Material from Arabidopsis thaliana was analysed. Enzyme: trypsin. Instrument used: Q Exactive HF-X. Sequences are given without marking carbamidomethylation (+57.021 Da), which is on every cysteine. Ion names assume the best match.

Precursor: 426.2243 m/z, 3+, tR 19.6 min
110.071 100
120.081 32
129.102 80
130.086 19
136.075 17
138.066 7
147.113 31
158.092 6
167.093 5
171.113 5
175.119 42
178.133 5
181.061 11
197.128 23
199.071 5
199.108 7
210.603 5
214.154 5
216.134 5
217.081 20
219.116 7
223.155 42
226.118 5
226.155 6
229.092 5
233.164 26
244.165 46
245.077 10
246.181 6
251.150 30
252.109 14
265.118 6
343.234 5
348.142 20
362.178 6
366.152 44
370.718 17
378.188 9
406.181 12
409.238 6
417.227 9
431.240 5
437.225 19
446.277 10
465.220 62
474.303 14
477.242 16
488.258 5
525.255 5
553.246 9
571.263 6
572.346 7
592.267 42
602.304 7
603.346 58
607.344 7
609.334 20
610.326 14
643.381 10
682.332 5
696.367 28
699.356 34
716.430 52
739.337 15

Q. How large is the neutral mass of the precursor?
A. Take the m/z, subtract 1.00728, multiply what remains by 3, and you get 1275.651 Da.

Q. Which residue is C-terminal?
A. That is lysine (K).

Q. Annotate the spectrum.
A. imm. H = 110.071 | imm. F = 120.081 | y1-H2O = 129.102 | y1-NH3 = 130.086 | y1 = 147.113 | b2 = 252.109 | b3-H2O = 348.142 | b3 = 366.152 | int PNGH = 406.181 | y3 = 431.240 | a4 = 437.225 | b4 = 465.220 | y4 = 488.258 | y5 = 602.304 | y6-NH3 = 682.332 | y6 = 699.356

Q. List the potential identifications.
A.
1. HNNVIPNGHFK, probability 0.99

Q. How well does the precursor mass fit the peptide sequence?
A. Calculated m/z 426.2230 implies an error of +3.0 ppm.

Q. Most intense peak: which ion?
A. m/z 110.071 corresponds to imm. H, i.e. the immonium ion of histidine.

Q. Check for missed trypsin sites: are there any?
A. No missed cleavages.